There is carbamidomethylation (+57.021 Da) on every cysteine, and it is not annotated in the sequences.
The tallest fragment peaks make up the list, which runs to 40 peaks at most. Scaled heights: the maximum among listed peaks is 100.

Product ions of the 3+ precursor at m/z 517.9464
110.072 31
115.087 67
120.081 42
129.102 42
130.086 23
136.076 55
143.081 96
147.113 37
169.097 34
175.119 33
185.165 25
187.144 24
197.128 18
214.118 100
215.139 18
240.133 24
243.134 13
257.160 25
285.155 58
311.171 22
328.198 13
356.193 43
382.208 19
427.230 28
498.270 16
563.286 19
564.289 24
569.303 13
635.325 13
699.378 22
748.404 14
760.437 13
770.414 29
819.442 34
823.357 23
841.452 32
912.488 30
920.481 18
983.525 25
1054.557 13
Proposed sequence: none found

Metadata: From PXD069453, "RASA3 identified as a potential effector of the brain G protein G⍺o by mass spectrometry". The analysed material came from Mus musculus. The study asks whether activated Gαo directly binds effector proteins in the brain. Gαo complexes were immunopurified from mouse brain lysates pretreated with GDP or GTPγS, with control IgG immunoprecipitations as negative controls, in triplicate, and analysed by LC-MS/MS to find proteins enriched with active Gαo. Conditions of this sample: material: whole brain lysate immunoprecipitate; treatment: anti-Gαo IP, GTPγS; dose: 100 µM nucleotide; extract: gel plug in-gel tryptic digest. Protease for the digest: trypsin. Precursors were fragmented using HCD; instrument: Q Exactive Plus.